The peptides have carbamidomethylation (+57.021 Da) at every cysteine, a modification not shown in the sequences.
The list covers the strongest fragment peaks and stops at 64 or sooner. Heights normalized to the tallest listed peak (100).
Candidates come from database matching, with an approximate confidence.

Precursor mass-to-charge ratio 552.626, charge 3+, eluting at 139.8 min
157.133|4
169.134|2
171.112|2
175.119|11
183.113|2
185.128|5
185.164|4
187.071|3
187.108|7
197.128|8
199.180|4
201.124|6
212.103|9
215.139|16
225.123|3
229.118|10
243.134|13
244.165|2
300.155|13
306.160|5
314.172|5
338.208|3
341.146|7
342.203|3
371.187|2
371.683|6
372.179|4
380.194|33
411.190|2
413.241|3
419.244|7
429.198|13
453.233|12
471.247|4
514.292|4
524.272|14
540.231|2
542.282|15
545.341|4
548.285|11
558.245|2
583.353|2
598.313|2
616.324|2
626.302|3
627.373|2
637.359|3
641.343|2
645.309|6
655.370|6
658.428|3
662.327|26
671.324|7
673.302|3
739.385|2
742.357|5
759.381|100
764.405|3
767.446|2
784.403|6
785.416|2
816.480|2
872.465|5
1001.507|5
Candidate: EILDALEIPNEIMR
Conf.: 0.99
Modifications: none
Theoretical neutral mass: 1654.8600 Da
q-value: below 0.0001
From protein: Phenylalanine--tRNA ligase beta subunit (pheT, O67620)
Location: 421-434
Protein's organism: Aquifex aeolicus
Neutral mass: 1654.856 Da
Stretches of unproven order: E1-I2, L3-D4
Marked peaks:
157.133|4 [internal AL-CO]
169.134|2 [none]
171.112|2 [none]
175.119|11 [y1]
183.113|2 [none]
185.128|5 [internal AL]
185.164|4 [none]
187.071|3 [internal DA]
187.108|7 [none]
197.128|8 [none]
199.180|4 [none]
201.124|6 [internal LD-CO]
212.103|9 [internal PN]
215.139|16 [a2]
225.123|3 [b2-H2O]
229.118|10 [internal LD]
243.134|13 [b2]
244.165|2 [none]
300.155|13 [internal LDA]
306.160|5 [y2]
314.172|5 [internal ALE]
338.208|3 [b3-H2O]
341.146|7 [internal PNE]
342.203|3 [internal ILD]
371.187|2 [y6-H2O++]
371.683|6 [y6-NH3++]
372.179|4 [none]
380.194|33 [y6++]
411.190|2 [none]
413.241|3 [internal ILDA]
419.244|7 [y3]
429.198|13 [internal DALE]
453.233|12 [b4-H2O]
471.247|4 [b4]
514.292|4 [none]
524.272|14 [b5-H2O]
540.231|2 [none]
542.282|15 [b5]
545.341|4 [none]
548.285|11 [y4]
558.245|2 [none]
583.353|2 [none]
598.313|2 [none]
616.324|2 [none]
626.302|3 [none]
627.373|2 [a6]
637.359|3 [b6-H2O]
641.343|2 [none]
645.309|6 [y5-NH3]
655.370|6 [b6]
658.428|3 [none]
662.327|26 [y5]
671.324|7 [none]
673.302|3 [none]
739.385|2 [none]
742.357|5 [y6-NH3]
759.381|100 [y6]
764.405|3 [none]
767.446|2 [none]
784.403|6 [b7]
785.416|2 [none]
816.480|2 [none]
872.465|5 [y7]
1001.507|5 [y8]

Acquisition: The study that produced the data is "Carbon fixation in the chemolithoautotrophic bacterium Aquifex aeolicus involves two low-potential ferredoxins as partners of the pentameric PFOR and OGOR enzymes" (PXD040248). The sample material stems from Aquifex aeolicus. Experimental condition: strain: VF5; material: cells; medium: SME mineral medium with thiosulfate under H2/CO2; time: late exponential phase; extract: total protein extract (5% SDS), S-Trap digestion. Peptides were produced with trypsin as the protease. Instrument: Q Exactive (fragmentation by HCD).